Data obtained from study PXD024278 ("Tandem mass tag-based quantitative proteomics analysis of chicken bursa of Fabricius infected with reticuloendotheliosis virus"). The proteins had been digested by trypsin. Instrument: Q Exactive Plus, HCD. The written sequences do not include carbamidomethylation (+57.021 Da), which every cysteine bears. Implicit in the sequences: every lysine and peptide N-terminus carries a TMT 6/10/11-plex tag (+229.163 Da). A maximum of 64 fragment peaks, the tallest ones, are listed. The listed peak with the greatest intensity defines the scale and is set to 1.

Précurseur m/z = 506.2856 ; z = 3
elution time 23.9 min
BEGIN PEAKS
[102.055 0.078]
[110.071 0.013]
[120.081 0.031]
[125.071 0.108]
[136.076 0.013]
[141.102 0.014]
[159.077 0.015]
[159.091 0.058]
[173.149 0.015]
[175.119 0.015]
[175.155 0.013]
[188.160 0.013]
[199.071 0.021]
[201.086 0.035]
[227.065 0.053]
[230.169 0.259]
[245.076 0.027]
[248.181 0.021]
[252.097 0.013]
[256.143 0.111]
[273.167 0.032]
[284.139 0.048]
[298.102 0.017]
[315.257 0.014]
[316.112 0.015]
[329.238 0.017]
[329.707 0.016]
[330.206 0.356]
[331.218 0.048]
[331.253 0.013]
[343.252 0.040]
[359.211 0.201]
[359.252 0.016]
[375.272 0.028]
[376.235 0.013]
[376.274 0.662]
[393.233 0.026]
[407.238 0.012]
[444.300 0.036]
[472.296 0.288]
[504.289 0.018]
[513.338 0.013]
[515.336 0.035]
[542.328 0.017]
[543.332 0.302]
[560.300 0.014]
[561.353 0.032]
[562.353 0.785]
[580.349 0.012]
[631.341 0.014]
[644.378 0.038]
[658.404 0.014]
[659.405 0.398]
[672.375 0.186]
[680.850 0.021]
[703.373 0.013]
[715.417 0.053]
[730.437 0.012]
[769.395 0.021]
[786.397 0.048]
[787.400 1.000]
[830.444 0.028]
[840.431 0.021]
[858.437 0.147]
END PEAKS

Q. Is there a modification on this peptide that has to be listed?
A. None.

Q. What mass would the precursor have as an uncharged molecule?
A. With 1.00728 as the proton mass, (m/z − 1.00728) × 3 = 1515.835 Da.

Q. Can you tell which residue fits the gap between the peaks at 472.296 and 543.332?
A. The observed gap, 71.036, agrees with the residue mass of alanine (A), 71.037.

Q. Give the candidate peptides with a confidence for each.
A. ELAEDAPWK
Certainty: 0.99

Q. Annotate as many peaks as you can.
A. 376.274 y_1, 562.353 y_2, 659.405 y_3, 330.206 y_3(2+), 730.437 y_4, 359.211 b_1, 472.296 b_2, 543.332 b_3, 672.375 b_4, 787.400 b_5, 858.437 b_6, 359.252 y_1-NH3, 273.167 y_2-NH3(2+), 769.395 b_5-H2O, 840.431 b_6-H2O, 331.218 a_1, 444.300 a_2, 515.336 a_3, 644.378 a_4, 830.444 a_6, 201.086 internal AE, 227.065 internal ED-H2O, 245.076 internal ED, 256.143 internal PW-CO, 284.139 internal PW, 298.102 internal AED-H2O, 316.112 internal AED, 102.055 immonium E, 159.091 immonium W, 230.169 whole tag

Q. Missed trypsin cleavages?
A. None were missed.